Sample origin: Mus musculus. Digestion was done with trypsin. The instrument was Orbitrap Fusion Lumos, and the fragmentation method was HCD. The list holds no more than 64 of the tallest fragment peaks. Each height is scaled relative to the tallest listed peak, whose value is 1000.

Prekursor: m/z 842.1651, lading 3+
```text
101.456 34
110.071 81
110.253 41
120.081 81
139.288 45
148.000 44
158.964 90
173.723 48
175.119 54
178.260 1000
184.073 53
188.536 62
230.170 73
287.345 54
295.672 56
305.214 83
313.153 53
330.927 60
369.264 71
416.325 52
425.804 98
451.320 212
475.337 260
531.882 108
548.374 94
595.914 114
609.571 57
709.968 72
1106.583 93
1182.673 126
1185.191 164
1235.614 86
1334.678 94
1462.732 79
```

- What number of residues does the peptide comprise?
  17 residues.

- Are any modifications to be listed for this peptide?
  Yep: a TMTpro tag on the N-terminus and a TMTpro tag on K1.

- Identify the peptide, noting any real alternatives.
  {"[TMTpro]-K[TMTpro]LVLQVESLTTELSAER": "almost certain"}

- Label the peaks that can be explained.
  175.12	y(1)
305.21	whole tag
369.26	b(1) 2+
425.80	b(2) 2+
475.34	b(3) 2+
531.88	b(4) 2+
595.91	b(5) 2+
709.97	b(7) 2+
1106.58	y(10)
1235.61	y(11)
1334.68	y(12)
1462.73	y(13)

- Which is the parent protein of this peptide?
  Myosin-14 (Myh14, Q6URW6), residues 1782 to 1798.

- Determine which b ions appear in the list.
  b1, b2, b3, b4, b5 and b7.